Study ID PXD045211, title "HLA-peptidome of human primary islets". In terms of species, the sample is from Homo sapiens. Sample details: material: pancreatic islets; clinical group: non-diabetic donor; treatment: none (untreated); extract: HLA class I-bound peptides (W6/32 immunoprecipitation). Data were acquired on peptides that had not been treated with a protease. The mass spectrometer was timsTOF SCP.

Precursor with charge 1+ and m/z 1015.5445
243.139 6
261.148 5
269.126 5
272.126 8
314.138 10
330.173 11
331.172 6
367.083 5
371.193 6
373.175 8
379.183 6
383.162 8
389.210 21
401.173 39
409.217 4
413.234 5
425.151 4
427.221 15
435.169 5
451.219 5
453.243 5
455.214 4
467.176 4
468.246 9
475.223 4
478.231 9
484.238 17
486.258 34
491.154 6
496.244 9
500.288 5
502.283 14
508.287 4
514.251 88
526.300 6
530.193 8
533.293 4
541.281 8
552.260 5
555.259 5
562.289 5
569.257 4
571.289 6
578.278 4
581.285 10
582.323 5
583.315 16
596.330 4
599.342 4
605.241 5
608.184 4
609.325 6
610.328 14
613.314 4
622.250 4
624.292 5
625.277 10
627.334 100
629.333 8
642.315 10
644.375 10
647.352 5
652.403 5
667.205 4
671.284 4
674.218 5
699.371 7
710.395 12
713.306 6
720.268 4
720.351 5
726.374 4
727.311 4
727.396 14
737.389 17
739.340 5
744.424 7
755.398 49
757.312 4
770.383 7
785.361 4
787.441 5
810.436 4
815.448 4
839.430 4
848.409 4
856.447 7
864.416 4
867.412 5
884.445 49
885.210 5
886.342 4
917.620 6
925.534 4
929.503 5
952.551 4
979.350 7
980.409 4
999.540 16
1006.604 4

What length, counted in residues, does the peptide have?
It has 9 residues.

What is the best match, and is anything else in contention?
SPSEILQEL
Chance of being right: 99%
Runners-up: n/a

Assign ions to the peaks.
b6 = 627.33; b5 = 514.25; b8 = 884.45; b7 = 755.40; b4 = 401.17; a5 = 486.26; y3 = 389.21; b7-H2O = 737.39; int. PSEI = 427.22; y6-NH3 = 727.40; y4 = 502.28; int. SEI = 330.17; int. PSE = 314.14; b5-H2O = 496.24; a4 = 373.18; b4-H2O = 383.16; b3 = 272.13; a8 = 856.45; y6 = 744.42; y3-H2O = 371.19; y2-H2O = 243.14; b6-H2O = 609.33; y2 = 261.15; b8-NH3 = 867.41; a6 = 599.34

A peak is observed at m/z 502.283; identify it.
mz=502.283; ion=y4; description=the last 4 residues (LQEL), charge 1+